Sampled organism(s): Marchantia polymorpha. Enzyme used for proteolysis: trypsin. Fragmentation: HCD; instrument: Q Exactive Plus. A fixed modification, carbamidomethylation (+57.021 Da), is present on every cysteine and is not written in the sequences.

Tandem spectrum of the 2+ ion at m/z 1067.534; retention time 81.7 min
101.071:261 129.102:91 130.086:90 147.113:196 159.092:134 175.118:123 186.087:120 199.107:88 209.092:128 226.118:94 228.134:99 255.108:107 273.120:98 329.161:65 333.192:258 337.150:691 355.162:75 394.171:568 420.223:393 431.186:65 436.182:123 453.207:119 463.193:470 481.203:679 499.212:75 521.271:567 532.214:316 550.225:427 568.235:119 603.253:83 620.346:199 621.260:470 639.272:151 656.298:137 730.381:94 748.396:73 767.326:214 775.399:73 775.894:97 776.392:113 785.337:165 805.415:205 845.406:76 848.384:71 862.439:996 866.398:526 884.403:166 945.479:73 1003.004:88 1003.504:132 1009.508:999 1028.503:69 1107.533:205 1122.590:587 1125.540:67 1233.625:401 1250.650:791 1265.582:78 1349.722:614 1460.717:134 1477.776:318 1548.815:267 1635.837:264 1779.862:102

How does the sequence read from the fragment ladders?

With m/z 1067.534 and charge 2+, the precursor has a neutral mass of 2133.053 Da.

y ions read from the C-terminal end; the starting point is water plus a proton (19.018):
y1 147.113: +128.095 = K
y2 333.192: +186.079 = W
y3 420.223: +87.031 = S
y4 521.271: +101.048 = T
y5 620.346: +99.075 = V
y6 748.396: +128.050 = Q
y7 805.415: +57.019 = G
y8 862.439: +57.024 = G
y9 1009.508: +147.069 = F
y10 1122.590: +113.082 = L/I
y11 1250.650: +128.060 = Q
y12 1349.722: +99.072 = V
y13 1477.776: +128.054 = Q
y14 1548.815: +71.039 = A
y15 1635.837: +87.022 = S
Taking the last y ion from MH+ leaves 498.22 = an open gap

b series, N-terminal residue first, counted from a proton (1.007):
b ion 355.162: +354.155 = an open gap
b ion 499.212: +144.050 = a gap, perhaps G + S
b ion 785.337: +286.125 = an open gap
b ion 884.403: +99.066 = V
b ion 1125.540: +241.137 = a gap, perhaps L/I + Q

So far the sequence reads <354.155><144.050>SAQVQLFGGQVTSWK, with masses in place of the unread parts. I and L are not distinguished.

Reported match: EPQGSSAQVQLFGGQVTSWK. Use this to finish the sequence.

Gap 354.155 -> EPQ (354.154)
Gap 144.050 -> GS (144.053)
The peptide's calculated mass is 2133.049 Da.

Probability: 0.99
Ion assignments: 101.071 = immonium Q; 129.102 = y1-H2O; 130.086 = y1-NH3; 147.113 = y1; 159.092 = immonium W; 186.087 = QG internal; 199.107 = a2; 209.092 = b2-H2O; 226.118 = PQ internal; 228.134 = QV internal; 255.108 = QGS-H2O internal; 273.120 = QGS internal; 333.192 = y2; 337.150 = b3-H2O; 355.162 = b3; 394.171 = b4-H2O; 420.223 = y3; 481.203 = b5-H2O; 499.212 = b5; 521.271 = y4; 568.235 = b6-H2O; 620.346 = y5; 639.272 = b7-H2O; 730.381 = y6-H2O; 748.396 = y6; 767.326 = b8-H2O; 785.337 = b8; 805.415 = y7; 845.406 = y8-NH3; 862.439 = y8; 866.398 = b9-H2O; 884.403 = b9; 945.479 = y18-H2O++; 1003.004 = y19++; 1003.504 = y19++ isotope; 1009.508 = y9; 1107.533 = b11-H2O; 1122.590 = y10; 1125.540 = b11; 1233.625 = y11-NH3; 1250.650 = y11; 1349.722 = y12; 1477.776 = y13; 1548.815 = y14; 1635.837 = y15